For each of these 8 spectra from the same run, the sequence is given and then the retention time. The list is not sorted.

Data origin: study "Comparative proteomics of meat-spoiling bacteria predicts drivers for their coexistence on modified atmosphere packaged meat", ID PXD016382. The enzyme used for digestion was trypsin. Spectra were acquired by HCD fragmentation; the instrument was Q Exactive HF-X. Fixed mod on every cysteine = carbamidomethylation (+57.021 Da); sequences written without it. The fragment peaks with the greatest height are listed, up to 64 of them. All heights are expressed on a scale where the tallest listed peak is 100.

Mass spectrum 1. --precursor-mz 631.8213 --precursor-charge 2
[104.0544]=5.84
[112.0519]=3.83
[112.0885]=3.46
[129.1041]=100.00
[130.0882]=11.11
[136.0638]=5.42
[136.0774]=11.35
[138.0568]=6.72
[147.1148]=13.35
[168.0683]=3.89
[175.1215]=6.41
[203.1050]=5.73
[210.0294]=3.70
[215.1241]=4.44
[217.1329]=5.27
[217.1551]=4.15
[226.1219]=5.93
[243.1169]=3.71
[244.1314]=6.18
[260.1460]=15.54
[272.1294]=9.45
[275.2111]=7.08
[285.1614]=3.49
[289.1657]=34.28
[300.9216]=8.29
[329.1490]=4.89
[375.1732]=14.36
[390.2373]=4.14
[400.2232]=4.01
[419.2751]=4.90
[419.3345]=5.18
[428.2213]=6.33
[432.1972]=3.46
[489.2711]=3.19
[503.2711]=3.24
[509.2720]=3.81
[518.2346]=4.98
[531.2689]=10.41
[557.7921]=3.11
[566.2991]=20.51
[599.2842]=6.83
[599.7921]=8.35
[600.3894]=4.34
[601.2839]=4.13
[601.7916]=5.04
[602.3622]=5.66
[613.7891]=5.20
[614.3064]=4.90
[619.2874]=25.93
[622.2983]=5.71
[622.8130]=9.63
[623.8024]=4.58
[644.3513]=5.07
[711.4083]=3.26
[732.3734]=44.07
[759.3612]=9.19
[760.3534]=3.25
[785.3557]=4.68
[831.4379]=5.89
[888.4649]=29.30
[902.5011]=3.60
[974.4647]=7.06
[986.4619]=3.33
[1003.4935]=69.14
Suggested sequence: MKDGVITNDNR [almost certain, 99%]
Labelled peaks: 104.0544 = imm. M, 112.0885 = imm. R-NH3, 175.1215 = y1, 243.1169 = b2-NH3, 244.1314 = int KD, 260.1460 = b2, 272.1294 = int DGV, 289.1657 = y2, 375.1732 = b3, 400.2232 = int KDGV, 432.1972 = b4, 503.2711 = a5, 518.2346 = y4, 531.2689 = b5, 566.2991 = y10²⁺, 619.2874 = y5, 622.8130 = precursor-H2O²⁺, 644.3513 = b6, 732.3734 = y6, 831.4379 = y7, 888.4649 = y8, 974.4647 = b9, 986.4619 = y9-NH3, 1003.4935 = y9
RT: 26.4 min

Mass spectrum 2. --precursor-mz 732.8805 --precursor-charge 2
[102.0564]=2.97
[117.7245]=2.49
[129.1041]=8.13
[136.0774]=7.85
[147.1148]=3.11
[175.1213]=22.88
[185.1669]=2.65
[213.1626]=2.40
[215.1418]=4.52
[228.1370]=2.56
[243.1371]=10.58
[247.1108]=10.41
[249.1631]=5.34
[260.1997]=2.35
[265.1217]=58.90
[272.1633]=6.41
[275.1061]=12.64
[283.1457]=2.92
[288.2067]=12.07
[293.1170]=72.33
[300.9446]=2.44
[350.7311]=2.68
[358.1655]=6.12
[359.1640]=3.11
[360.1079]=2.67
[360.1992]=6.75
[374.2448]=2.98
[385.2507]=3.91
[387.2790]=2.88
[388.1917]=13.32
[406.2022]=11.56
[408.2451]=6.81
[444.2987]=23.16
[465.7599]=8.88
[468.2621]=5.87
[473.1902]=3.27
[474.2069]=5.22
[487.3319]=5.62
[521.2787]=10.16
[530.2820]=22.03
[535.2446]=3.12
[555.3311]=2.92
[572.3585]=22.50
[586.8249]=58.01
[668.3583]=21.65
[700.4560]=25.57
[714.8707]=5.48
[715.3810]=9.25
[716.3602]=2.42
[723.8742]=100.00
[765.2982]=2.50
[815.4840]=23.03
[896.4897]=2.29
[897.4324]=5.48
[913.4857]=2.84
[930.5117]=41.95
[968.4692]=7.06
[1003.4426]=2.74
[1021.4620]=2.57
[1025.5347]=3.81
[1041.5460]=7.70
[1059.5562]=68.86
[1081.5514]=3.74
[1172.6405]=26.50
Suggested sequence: EYIEDDKQGVIR [almost certain, 99%]
Labelled peaks: 102.0564 = a1, 136.0774 = imm. Y, 175.1213 = y1, 185.1669 = int VI-CO, 213.1626 = int VI, 215.1418 = int IE-CO, 243.1371 = int IE, 265.1217 = a2, 275.1061 = b2-H2O, 288.2067 = y2, 293.1170 = b2, 350.7311 = y6²⁺, 358.1655 = int IED, 360.1079 = int EDD, 387.2790 = y3, 388.1917 = b3-H2O, 406.2022 = b3, 408.2451 = y7²⁺, 444.2987 = y4, 465.7599 = y8²⁺, 473.1902 = int IEDD, 521.2787 = y9-H2O²⁺, 530.2820 = y9²⁺, 535.2446 = b4, 555.3311 = y5-NH3, 572.3585 = y5, 586.8249 = y10²⁺, 668.3583 = y11²⁺, 700.4560 = y6, 723.8742 = precursor-H2O²⁺, 765.2982 = b6, 815.4840 = y7, 913.4857 = y8-NH3, 930.5117 = y8, 1003.4426 = b8-H2O, 1021.4620 = b8, 1041.5460 = y9-H2O, 1059.5562 = y9, 1172.6405 = y10
RT: 40.6 min

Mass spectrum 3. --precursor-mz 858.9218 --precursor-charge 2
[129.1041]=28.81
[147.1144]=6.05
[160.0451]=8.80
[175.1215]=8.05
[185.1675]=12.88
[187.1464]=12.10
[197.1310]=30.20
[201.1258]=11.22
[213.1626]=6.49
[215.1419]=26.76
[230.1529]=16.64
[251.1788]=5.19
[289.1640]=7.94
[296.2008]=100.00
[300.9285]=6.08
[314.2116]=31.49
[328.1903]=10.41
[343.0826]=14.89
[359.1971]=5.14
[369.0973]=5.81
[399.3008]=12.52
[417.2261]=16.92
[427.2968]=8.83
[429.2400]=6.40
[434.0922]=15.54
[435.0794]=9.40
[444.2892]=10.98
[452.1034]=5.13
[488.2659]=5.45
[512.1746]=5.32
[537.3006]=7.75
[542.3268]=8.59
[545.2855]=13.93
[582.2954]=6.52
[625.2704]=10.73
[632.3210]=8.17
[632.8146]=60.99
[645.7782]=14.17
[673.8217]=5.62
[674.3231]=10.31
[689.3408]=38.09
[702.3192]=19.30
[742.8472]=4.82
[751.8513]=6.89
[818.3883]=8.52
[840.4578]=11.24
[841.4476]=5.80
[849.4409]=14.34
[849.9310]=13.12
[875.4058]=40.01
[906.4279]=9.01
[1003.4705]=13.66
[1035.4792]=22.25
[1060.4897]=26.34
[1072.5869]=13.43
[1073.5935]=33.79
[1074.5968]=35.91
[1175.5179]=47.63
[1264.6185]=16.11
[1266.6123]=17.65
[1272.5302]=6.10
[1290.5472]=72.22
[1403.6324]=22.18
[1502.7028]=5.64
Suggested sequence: ITVIDN[Deamidated]GQGEGSGAGANR [almost certain, 99%]
Labelled peaks: 175.1215 = y1, 185.1675 = int VI-CO, 187.1464 = a2, 197.1310 = b2-H2O, 201.1258 = int TV, 213.1626 = int VI, 215.1419 = b2, 289.1640 = y2, 296.2008 = b3-H2O, 314.2116 = b3, 328.1903 = int VID, 399.3008 = a4, 417.2261 = y4, 427.2968 = b4, 429.2400 = int TVID, 488.2659 = y5, 542.3268 = b5, 545.2855 = y6, 632.3210 = y7, 645.7782 = y14²⁺, 689.3408 = y8, 702.3192 = y15²⁺, 742.8472 = y16-H2O²⁺, 751.8513 = y16²⁺, 818.3883 = y9, 875.4058 = y10, 1003.4705 = y11, 1060.4897 = y12, 1175.5179 = y13, 1272.5302 = y14-H2O, 1290.5472 = y14, 1403.6324 = y15, 1502.7028 = y16
RT: 34.3 min

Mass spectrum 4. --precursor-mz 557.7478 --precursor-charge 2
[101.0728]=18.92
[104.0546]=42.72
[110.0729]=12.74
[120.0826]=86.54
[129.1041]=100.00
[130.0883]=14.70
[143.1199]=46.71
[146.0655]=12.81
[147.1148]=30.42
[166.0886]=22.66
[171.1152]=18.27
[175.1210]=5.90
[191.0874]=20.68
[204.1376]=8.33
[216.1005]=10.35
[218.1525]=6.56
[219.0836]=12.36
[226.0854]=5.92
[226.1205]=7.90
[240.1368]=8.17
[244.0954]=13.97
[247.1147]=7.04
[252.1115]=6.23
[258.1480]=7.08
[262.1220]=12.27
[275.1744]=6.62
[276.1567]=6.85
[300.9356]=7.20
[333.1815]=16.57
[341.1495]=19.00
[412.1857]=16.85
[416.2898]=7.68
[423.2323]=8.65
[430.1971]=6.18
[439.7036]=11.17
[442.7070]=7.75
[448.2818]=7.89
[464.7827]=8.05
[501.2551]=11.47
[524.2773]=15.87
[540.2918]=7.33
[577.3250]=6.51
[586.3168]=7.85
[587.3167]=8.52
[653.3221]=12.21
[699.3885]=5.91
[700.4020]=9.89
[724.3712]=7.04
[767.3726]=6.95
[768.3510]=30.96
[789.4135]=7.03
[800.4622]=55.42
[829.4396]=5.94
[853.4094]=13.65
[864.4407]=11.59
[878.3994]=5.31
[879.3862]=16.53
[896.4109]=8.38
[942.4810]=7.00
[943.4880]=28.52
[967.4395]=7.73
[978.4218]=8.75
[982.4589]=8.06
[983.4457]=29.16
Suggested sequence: MSQN[Deamidated]ETFEK [almost certain, 98%]
Labelled peaks: 101.0728 = imm. Q, 104.0546 = imm. M, 120.0826 = imm. F, 129.1041 = y1-H2O, 130.0883 = y1-NH3, 147.1148 = y1, 191.0874 = a2, 219.0836 = b2, 258.1480 = y2-H2O, 276.1567 = y2, 423.2323 = y3, 439.7036 = y7-H2O²⁺, 524.2773 = y4, 653.3221 = y5, 768.3510 = y6, 878.3994 = y7-H2O, 879.3862 = y7-NH3, 896.4109 = y7, 983.4457 = y8
RT: 28.8 min

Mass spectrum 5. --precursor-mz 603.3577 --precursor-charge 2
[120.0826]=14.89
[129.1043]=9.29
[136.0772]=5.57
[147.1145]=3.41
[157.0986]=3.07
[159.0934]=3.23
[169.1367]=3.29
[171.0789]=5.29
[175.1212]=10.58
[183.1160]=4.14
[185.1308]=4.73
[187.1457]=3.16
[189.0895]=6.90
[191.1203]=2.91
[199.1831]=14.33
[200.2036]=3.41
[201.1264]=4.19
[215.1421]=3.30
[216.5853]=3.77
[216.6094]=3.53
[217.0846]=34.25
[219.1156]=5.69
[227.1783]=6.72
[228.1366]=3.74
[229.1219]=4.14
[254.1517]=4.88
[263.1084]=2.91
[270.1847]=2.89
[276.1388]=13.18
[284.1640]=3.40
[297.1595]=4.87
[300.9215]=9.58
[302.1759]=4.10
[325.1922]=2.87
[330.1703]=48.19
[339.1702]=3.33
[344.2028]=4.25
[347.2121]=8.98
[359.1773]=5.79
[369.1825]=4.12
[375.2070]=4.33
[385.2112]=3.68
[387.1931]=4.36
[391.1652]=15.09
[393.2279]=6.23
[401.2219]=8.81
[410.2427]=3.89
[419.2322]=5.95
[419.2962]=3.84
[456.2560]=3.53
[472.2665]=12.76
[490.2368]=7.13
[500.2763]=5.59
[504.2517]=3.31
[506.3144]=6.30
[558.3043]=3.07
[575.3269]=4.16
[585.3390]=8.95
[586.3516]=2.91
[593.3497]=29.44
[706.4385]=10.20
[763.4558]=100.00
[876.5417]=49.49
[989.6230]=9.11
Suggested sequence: TDIIGISLFAR [almost certain, 99%]
Labelled peaks: 120.0826 = imm. F, 175.1212 = y1, 183.1160 = int IS-H2O, 189.0895 = a2, 191.1203 = int FA-CO, 199.1831 = int II-CO, 201.1264 = int IS, 217.0846 = b2, 219.1156 = int FA, 227.1783 = int II, 229.1219 = int DI, 302.1759 = a3, 330.1703 = b3, 393.2279 = y3, 419.2322 = int SLFA, 500.2763 = b5, 506.3144 = y4, 593.3497 = y5, 706.4385 = y6, 763.4558 = y7, 876.5417 = y8, 989.6230 = y9
RT: 60.7 min

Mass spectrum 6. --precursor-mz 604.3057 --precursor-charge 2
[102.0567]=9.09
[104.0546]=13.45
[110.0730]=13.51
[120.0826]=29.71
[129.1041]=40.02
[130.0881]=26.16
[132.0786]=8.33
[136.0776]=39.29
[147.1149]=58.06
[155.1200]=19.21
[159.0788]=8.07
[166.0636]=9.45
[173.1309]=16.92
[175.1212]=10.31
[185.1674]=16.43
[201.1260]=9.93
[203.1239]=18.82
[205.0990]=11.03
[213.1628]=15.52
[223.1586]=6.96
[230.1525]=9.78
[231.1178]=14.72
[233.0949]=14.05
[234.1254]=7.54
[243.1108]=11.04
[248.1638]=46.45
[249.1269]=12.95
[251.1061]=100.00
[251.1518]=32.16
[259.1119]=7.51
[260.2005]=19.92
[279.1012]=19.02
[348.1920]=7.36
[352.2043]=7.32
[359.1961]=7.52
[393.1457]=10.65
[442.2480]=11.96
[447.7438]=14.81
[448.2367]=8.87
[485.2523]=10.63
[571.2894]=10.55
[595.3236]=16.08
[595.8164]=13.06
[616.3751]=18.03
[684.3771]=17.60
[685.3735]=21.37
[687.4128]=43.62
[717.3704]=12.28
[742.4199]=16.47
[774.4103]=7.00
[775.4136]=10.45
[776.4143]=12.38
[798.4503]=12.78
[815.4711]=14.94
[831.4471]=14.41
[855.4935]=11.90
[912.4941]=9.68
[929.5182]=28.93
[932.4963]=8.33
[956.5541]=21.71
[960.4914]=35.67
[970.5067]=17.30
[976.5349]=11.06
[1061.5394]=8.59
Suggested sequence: N[Deamidated]YNQANEIIK [almost certain, 98%]
Labelled peaks: 102.0567 = imm. E, 129.1041 = y1-H2O, 130.0881 = y1-NH3, 136.0776 = imm. Y, 147.1149 = y1, 251.1061 = a2, 260.2005 = y2, 279.1012 = b2, 393.1457 = b3, 616.3751 = y5, 687.4128 = y6, 798.4503 = y7-NH3, 815.4711 = y7, 912.4941 = y8-NH3, 929.5182 = y8
RT: 41.2 min

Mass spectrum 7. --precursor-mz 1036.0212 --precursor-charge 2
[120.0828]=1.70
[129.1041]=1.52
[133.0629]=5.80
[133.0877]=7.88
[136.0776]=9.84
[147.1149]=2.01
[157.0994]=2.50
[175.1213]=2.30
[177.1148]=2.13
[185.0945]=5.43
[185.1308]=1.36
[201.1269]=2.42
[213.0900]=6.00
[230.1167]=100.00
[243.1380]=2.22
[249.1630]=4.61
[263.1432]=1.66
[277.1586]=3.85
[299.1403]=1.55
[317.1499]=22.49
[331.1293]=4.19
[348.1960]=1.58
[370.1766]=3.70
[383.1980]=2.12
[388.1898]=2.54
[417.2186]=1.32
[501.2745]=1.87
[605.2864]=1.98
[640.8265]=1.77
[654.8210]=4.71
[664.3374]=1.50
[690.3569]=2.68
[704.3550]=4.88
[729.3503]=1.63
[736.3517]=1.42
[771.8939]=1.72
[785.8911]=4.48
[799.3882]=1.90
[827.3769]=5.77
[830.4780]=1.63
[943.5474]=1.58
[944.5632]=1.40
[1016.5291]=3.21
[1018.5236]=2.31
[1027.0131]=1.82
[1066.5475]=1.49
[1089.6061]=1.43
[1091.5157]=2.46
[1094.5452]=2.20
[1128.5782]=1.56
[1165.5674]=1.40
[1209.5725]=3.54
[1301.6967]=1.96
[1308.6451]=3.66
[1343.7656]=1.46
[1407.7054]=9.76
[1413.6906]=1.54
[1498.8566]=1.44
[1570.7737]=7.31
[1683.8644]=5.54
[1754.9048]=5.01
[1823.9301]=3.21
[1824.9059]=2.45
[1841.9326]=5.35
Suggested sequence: LEDFANHPGIDVVYIASPN [almost certain, 99%]
Labelled peaks: 120.0828 = imm. F, 133.0629 = y1, 136.0776 = imm. Y, 157.0994 = int SP-CO, 185.0945 = int SP, 185.1308 = int IA, 213.0900 = y2-NH3, 230.1167 = y2, 243.1380 = b2, 249.1630 = int YI-CO, 263.1432 = int VY, 277.1586 = int YI, 299.1403 = y3-H2O, 317.1499 = y3, 348.1960 = int YIA, 370.1766 = y4-H2O, 383.1980 = int PGID, 388.1898 = y4, 501.2745 = y5, 605.2864 = b11²⁺, 654.8210 = b12²⁺, 664.3374 = y6, 704.3550 = b13²⁺, 785.8911 = b14²⁺, 799.3882 = a7, 827.3769 = b7, 1027.0131 = precursor-H2O²⁺, 1066.5475 = a10, 1094.5452 = b10, 1209.5725 = b11, 1308.6451 = b12, 1407.7054 = b13, 1570.7737 = b14, 1683.8644 = b15, 1754.9048 = b16, 1823.9301 = b17-H2O, 1824.9059 = b17-NH3, 1841.9326 = b17
RT: 55.7 min

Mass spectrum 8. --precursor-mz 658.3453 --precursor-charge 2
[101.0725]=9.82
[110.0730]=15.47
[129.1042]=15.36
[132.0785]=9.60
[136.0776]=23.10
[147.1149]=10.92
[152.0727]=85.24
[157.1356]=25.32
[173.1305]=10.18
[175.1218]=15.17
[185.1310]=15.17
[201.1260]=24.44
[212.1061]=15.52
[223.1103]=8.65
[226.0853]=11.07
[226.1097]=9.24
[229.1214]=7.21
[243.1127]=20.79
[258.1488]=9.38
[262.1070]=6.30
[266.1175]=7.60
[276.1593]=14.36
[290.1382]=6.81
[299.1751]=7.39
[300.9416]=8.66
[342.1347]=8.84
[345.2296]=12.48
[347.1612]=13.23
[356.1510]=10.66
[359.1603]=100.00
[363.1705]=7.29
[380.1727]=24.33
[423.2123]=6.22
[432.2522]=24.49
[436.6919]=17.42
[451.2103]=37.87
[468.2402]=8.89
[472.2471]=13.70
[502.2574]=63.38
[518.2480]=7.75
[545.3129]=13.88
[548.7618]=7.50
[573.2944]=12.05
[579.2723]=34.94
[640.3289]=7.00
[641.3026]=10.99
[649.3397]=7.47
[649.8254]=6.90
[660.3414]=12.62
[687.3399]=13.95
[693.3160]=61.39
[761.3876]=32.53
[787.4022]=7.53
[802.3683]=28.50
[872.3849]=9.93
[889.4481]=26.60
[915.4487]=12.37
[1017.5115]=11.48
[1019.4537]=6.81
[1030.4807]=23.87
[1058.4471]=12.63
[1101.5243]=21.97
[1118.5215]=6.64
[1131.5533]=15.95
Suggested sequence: AINQQTDAEGLR [almost certain, 99%]
Labelled peaks: 101.0725 = imm. Q, 157.1356 = a2, 175.1218 = y1, 185.1310 = b2, 299.1751 = b3, 345.2296 = y3, 545.3129 = y5, 649.3397 = precursor-H2O²⁺, 649.8254 = precursor-NH3²⁺, 660.3414 = y6, 761.3876 = y7, 889.4481 = y8, 1017.5115 = y9, 1131.5533 = y10
RT: 31.3 min